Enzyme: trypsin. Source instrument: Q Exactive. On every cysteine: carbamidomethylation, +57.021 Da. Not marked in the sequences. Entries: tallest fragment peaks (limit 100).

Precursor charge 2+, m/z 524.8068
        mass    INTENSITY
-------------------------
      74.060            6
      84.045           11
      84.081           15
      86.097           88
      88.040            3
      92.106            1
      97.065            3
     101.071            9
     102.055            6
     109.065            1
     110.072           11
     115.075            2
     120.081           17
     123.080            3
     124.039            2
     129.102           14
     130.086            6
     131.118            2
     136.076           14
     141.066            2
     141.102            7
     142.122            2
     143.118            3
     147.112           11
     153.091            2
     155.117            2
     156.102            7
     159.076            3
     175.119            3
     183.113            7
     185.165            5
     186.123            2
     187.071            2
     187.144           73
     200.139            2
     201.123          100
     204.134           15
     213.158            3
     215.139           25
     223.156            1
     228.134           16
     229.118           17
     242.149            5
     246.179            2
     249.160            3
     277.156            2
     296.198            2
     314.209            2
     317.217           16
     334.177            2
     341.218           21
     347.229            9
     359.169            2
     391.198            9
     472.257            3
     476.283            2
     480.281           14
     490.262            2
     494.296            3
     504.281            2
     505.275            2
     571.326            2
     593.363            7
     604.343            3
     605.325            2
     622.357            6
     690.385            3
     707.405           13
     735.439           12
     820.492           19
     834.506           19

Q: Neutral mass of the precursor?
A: Computed: 1047.599 Da. Method: (m/z − 1.00728) × 2.

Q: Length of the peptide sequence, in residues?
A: It contains 9 residues.

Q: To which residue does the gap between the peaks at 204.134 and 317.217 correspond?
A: The gap is 113.083, which matches leucine or isoleucine (L/I), residue mass 113.084.

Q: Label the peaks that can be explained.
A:
147.112,y1
204.134,y2
317.217,y3
480.281,y4
593.363,y5
707.405,y6
820.492,y7
229.118,b2
129.102,y1-H2O
130.086,y1-NH3
186.123,y2-H2O
690.385,y6-NH3
88.040,a1
201.123,a2
314.209,a3
200.139,internal-LN-CO
228.134,internal-LN
249.160,internal-LY-CO
277.156,internal-LY
334.177,internal-YLG
341.218,internal-ILN
391.198,internal-NLY
504.281,internal-LNLY
84.081,Imm-K-NH3
86.097,Imm-L/I
136.076,Imm-Y

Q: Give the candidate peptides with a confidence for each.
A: DILNLYLGK
Assignment confidence: confident, 99%
Apparently also in the isolation window: TLVIQFTVK (2+, m/z 524.82): b2 215.139, y2 246.179, y3 347.229, y4 494.296, y5 622.357, y6 735.439, y7 834.506